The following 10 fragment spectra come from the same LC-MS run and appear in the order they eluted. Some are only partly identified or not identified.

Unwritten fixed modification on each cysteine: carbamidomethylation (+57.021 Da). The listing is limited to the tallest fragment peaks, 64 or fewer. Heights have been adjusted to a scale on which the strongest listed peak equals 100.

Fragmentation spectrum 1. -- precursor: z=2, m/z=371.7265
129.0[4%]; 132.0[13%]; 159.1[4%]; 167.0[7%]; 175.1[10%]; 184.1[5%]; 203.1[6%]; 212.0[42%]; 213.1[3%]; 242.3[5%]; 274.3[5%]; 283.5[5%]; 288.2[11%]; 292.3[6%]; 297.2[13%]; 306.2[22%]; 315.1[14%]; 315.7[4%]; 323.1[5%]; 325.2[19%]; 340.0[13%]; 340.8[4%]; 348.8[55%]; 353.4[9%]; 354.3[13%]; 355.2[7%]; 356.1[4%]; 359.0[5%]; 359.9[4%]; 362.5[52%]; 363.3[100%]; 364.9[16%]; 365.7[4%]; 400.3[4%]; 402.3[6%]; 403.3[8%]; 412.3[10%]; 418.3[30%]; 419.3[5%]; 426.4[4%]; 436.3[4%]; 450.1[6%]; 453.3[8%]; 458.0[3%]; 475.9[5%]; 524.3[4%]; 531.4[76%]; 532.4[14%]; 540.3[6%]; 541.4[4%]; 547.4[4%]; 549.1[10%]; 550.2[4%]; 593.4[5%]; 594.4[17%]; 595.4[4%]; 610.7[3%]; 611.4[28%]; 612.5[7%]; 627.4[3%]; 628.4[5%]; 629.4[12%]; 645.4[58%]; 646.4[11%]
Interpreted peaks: y1 at 132.0; y2 at 203.1; y4 at 418.3; y5 at 531.4; y6 at 645.4; b2 at 212.0; b3 at 325.2; b4 at 453.3; b5 at 540.3; b6 at 611.4; b6^2 at 306.2; y4-H2O at 400.3; y6-H2O at 627.4; y6-NH3 at 628.4; b4-NH3 at 436.3; b6-H2O at 593.4; b6-NH3 at 594.4; a2 at 184.1; a3 at 297.2; parent-H2O^2 at 362.5; y4 isotope at 419.3; y5 isotope at 532.4; b6-NH3 isotope at 595.4; b6 isotope at 612.5; y6 isotope at 646.4
Putative peptide: PNIKSAI (confidence 99%)
Mass error: -0.1 ppm | Species: Bacillus subtilis

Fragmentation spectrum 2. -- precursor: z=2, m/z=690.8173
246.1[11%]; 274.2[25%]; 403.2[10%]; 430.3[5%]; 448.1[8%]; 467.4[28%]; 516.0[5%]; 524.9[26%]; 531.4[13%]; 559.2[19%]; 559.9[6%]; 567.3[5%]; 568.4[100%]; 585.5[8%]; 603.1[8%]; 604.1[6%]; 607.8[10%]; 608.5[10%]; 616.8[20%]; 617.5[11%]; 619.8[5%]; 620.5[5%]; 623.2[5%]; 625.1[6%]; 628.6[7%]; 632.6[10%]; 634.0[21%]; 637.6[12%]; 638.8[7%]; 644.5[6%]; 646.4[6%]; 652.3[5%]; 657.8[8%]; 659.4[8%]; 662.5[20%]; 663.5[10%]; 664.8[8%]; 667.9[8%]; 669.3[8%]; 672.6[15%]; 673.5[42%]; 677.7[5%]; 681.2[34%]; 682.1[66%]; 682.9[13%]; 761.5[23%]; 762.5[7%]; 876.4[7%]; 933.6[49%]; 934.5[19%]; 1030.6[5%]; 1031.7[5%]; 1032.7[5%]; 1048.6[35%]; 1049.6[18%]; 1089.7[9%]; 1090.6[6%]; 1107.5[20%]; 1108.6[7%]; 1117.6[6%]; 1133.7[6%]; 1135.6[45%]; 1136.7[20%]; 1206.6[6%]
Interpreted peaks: y2 at 274.2; y3 at 403.2; y4 at 531.4; y5 at 662.5; y6 at 761.5; y7 at 876.4; y8 at 933.6; y8^2 at 467.4; y9 at 1048.6; y9^2 at 524.9; y10 at 1135.6; y10^2 at 568.4; y11^2 at 634.0; b2 at 246.1; b10 at 1107.5; b11 at 1206.6; y5-H2O at 644.5; y9-H2O at 1030.6; y10-H2O at 1117.6; b4-H2O at 430.3; parent-H2O^2 at 682.1; y5 isotope at 663.5; y6 isotope at 762.5; y8 isotope at 934.5; y9 isotope at 1049.6; b10 isotope at 1108.6; y10 isotope at 1136.7
Putative peptide: NMSN(+0.98)GDVMKEVR (confidence 99%)
Mass error: +2.0 ppm | Species: Bacillus subtilis

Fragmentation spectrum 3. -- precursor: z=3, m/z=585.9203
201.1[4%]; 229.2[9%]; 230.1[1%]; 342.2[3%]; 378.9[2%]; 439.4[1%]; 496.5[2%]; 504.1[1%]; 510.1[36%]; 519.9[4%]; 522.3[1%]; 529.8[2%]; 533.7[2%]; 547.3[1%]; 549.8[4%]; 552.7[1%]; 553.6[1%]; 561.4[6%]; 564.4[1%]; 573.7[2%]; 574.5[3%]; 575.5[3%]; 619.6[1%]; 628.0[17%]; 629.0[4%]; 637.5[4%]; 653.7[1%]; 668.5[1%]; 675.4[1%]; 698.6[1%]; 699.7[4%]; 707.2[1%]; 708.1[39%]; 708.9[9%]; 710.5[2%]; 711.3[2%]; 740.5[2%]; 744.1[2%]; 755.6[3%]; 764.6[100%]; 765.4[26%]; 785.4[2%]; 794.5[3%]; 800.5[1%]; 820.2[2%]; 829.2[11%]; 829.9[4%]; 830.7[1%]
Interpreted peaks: -
Putative peptide: no confident match

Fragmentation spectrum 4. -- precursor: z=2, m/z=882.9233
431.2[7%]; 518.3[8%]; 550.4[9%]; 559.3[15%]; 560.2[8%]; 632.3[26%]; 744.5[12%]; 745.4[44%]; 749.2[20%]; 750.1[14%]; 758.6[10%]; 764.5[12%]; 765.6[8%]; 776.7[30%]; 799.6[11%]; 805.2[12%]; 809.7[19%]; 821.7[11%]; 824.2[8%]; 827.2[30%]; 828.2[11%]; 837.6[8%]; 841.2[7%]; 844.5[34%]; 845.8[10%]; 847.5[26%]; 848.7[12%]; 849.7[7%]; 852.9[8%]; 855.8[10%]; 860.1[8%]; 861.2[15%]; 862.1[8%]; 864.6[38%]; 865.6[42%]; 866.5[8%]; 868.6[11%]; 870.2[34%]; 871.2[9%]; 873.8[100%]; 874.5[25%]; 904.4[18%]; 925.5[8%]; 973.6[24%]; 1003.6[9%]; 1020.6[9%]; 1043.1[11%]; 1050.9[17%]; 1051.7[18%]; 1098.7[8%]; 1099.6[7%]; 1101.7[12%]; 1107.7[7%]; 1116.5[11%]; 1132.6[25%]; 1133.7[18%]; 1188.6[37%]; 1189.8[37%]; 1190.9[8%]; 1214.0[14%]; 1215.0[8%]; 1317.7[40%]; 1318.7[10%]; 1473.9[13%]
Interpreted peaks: y4 at 518.3; y5 at 632.3; y6 at 745.4; y7 at 844.5; y8 at 973.6; y9 at 1101.7; y10 at 1188.6; y11 at 1317.7; y13 at 1473.9; b9 at 1020.6; b4-NH3 at 431.2; b5-H2O at 559.3; b8-NH3 at 904.4; b9-NH3 at 1003.6; b10-NH3 at 1116.5; parent-H2O^2 at 873.8; y11 isotope at 1318.7
Putative peptide: QYGVESQEVLNQ(+0.98)VDR (confidence 85%); or QYGVESQEVLN(+0.98)QVDR (confidence 5%)
Mass error: -0.3 ppm | Species: Bacillus subtilis

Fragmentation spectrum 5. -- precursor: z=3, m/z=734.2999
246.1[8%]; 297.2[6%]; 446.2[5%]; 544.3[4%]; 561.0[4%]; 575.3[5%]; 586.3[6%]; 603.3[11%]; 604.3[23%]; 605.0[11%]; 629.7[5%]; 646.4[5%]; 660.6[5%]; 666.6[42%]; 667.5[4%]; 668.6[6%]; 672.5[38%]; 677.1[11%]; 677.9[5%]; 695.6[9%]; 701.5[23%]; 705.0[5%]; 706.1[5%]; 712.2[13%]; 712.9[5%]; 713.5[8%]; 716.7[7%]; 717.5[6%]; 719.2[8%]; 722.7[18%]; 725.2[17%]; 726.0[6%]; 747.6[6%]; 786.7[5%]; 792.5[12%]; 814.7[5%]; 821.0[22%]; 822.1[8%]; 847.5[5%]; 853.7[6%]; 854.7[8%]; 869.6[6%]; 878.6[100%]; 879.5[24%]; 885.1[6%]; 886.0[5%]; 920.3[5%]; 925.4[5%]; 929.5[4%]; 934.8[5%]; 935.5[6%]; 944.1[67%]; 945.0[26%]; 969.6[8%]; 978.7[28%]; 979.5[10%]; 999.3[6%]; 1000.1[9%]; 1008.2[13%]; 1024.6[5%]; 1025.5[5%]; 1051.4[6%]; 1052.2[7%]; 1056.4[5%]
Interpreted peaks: y2 at 246.1; y10^2 at 603.3; y11^2 at 677.1; y12^2 at 712.2; y13^2 at 792.5; y14^2 at 821.0; y15^2 at 878.6; y16^2 at 944.1; y17^2 at 1008.2; y17^3 at 672.5; y18^2 at 1051.4; y18^3 at 701.5; b4 at 446.2; b17^2 at 978.7; b3-H2O at 297.2
Putative peptide: VSQMN(+0.98)GCAFCIDMHTSDAR (confidence 98%)
Mass error: -1.2 ppm | Species: Bacillus subtilis

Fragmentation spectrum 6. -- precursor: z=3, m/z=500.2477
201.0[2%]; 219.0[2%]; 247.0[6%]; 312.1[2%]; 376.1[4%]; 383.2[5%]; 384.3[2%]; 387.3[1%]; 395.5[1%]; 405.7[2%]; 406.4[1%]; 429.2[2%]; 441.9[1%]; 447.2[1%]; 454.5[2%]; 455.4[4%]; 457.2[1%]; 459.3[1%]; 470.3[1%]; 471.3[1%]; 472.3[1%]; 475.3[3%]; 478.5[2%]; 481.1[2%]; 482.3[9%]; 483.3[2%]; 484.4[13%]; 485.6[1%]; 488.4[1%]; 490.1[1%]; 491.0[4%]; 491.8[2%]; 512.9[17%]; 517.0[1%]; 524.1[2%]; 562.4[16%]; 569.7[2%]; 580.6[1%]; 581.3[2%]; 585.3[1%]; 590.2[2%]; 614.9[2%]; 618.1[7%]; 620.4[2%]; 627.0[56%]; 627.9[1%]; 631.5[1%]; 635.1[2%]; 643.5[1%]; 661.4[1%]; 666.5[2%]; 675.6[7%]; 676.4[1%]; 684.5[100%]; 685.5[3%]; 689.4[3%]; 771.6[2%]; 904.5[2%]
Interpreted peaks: y3 at 383.2; y4 at 482.3; y7^2 at 405.7; y8^2 at 455.4; y9^2 at 512.9; y10^2 at 562.4; y11^2 at 627.0; y12^2 at 684.5; b2 at 247.0; b3 at 376.1; b4 at 475.3; b6 at 689.4; y11-H2O^2 at 618.1; y12-H2O^2 at 675.6; y3 isotope at 384.3; y4 isotope at 483.3
Putative peptide: MDEVDVTNLVAHR (confidence 99%)
Mass error: -2.2 ppm | Species: Bacillus subtilis

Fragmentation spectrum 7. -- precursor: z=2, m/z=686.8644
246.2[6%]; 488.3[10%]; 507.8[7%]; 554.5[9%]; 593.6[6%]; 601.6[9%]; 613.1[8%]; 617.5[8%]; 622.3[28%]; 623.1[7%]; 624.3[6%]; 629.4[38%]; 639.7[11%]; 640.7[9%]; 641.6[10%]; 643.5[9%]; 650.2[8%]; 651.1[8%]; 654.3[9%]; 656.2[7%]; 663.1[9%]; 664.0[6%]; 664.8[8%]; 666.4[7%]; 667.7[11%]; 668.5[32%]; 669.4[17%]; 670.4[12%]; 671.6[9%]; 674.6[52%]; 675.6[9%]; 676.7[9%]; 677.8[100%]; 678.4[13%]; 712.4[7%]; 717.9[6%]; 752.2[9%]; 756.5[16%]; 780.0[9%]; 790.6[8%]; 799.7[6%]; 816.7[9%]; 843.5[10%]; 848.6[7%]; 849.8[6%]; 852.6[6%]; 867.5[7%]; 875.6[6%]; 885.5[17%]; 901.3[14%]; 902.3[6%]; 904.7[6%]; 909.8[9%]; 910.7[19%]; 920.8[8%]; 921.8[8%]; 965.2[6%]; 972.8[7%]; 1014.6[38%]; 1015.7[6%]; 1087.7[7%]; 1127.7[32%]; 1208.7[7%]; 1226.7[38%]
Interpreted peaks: y2 at 246.2; y4 at 488.3; y5 at 617.5; y7 at 843.5; y8 at 972.8; y9 at 1087.7; y10^2 at 622.3; b5 at 643.5; b6 at 756.5; b7 at 885.5; b8 at 1014.6; b9 at 1127.7; b10 at 1226.7; y6-H2O at 712.4; b7-H2O at 867.5; b10-H2O at 1208.7; parent-H2O^2 at 677.8; b8 isotope at 1015.7
Putative peptide: ERDELIEELVK (confidence 99%)
Mass error: -7.5 ppm | Species: Bacillus subtilis

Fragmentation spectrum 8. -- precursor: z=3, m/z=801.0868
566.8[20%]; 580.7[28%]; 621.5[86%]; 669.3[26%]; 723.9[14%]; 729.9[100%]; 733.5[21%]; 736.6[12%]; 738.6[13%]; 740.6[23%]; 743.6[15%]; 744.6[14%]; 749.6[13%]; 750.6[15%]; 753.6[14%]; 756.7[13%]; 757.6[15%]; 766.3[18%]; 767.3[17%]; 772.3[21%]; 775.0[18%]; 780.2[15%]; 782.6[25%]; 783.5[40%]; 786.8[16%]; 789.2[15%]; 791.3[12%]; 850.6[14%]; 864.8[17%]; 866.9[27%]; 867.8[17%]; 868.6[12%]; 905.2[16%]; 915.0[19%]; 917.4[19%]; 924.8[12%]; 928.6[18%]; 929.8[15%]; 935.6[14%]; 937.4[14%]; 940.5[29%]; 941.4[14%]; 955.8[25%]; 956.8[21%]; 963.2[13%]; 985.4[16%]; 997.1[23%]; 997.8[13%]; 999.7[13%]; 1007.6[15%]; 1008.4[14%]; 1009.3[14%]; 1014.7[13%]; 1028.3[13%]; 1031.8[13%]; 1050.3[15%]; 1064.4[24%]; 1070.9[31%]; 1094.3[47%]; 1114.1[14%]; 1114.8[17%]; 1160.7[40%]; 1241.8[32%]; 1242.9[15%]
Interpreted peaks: y5 at 669.3; y6 at 740.6; y8 at 1031.8; y10 at 1241.8; y10^2 at 621.5; y13^2 at 775.0; y15^2 at 924.8; y18^2 at 1094.3; y18^3 at 729.9; b10 at 1160.7; b16^2 at 940.5; b17^2 at 997.1; b18^2 at 1070.9; b19^2 at 1114.1; y7-H2O at 850.6; y10 isotope at 1242.9
Putative peptide: DVPQ(+0.98)LIWHGLPLYQAFLFSR (confidence 90%)
Mass error: -10.2 ppm | Species: Bacillus subtilis

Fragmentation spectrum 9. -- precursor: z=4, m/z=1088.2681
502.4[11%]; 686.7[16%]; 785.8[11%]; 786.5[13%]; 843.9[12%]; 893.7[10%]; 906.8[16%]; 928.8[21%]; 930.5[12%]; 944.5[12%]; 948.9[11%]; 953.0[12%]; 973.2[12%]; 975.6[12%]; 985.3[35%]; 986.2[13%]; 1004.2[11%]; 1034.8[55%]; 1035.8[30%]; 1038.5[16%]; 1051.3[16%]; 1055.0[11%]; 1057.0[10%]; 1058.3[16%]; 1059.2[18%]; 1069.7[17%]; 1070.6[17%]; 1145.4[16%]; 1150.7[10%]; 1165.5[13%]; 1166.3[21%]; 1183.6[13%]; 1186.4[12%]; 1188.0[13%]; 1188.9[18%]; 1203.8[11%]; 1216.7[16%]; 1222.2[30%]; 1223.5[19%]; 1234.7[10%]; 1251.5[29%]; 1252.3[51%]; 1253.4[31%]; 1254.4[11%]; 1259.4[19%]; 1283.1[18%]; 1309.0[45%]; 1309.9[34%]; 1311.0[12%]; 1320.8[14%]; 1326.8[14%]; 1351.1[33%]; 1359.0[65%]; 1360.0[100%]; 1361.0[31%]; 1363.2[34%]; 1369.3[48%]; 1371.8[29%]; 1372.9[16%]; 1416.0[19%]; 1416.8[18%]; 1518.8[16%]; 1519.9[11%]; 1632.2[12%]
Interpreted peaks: y4 at 502.4; y14^2 at 843.9; y17^2 at 985.3; y20^2 at 1166.3; y21^2 at 1223.5; y22^2 at 1252.3; y24^2 at 1360.0; y25^2 at 1416.8; y32^3 at 1222.2; y36^3 at 1369.3; b12 at 1371.8; b13 at 1518.8; b17^2 at 953.0; b23^2 at 1283.1; b36^3 at 1359.0; b7 or y13^2 at 786.5; b12 isotope at 1372.9; b13 isotope at 1519.9
Putative peptide: MIEEAIVNLTKEFITN(+0.98)GDYVVLAVDSHDEGDQ(+0.98)YHPETR (confidence 50%); or MIEEAIVN(+0.98)LTKEFITNGDYVVLAVDSHDEGDQYHPETR at M+1 (confidence 25%); or MIEEAIVNLTKEFITNGDYVVLAVDSHDEGDQ(+0.98)YHPETR at M+1 (confidence 10%); or MIEEAIVN(+0.98)LTKEFITNGDYVVLAVDSHDEGDQ(+0.98)YHPETR (confidence 5%)
Species: Bacillus subtilis

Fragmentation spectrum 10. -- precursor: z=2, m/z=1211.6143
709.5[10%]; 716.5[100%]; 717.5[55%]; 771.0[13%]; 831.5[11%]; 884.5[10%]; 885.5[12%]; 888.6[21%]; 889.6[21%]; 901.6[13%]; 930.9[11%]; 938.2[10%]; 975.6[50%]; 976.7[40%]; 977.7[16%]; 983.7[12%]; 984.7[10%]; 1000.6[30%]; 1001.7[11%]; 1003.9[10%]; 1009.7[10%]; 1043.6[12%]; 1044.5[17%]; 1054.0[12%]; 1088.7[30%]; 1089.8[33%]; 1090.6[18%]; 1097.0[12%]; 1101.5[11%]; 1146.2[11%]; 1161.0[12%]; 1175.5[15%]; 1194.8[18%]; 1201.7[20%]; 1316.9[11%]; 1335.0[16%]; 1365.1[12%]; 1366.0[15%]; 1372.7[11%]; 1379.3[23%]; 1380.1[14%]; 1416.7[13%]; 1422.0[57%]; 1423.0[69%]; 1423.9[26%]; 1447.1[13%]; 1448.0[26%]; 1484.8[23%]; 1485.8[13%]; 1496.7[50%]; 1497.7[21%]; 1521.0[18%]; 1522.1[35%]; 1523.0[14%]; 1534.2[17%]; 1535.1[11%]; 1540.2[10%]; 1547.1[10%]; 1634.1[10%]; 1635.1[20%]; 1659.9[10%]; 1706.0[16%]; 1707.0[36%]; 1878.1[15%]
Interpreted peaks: y6 at 716.5; y7 at 831.5; y8 at 888.6; y9 at 975.6; y10 at 1088.7; y11 at 1201.7; y13 at 1422.0; y14 at 1521.0; y15 at 1634.1; y17 at 1878.1; b13 at 1448.0; b16 at 1707.0; b8-H2O at 884.5; b8-NH3 at 885.5; b9-H2O at 983.7; b12-H2O at 1316.9; y6 isotope at 717.5; y9 isotope at 976.7
Putative peptide: GYNPIN(+0.98)Q(+0.98)IVGYLLSGDPAYIPR (confidence 70%); or GYN(+0.98)PINQ(+0.98)IVGYLLSGDPAYIPR (confidence 10%); or GYN(+0.98)PIN(+0.98)QIVGYLLSGDPAYIPR (confidence 10%)
Species: Bacillus subtilis

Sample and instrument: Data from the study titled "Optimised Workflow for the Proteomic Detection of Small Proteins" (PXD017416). Species: Bacillus subtilis subsp. subtilis str. 168. Sample details: strain: 168 trp+; material: cells (intracellular proteins); extract: Arg-C digest; method: LTQ Orbitrap Elite, CID. Peptide fragmentation: CID. The fragment scans are low resolution (about ±0.5 m/z).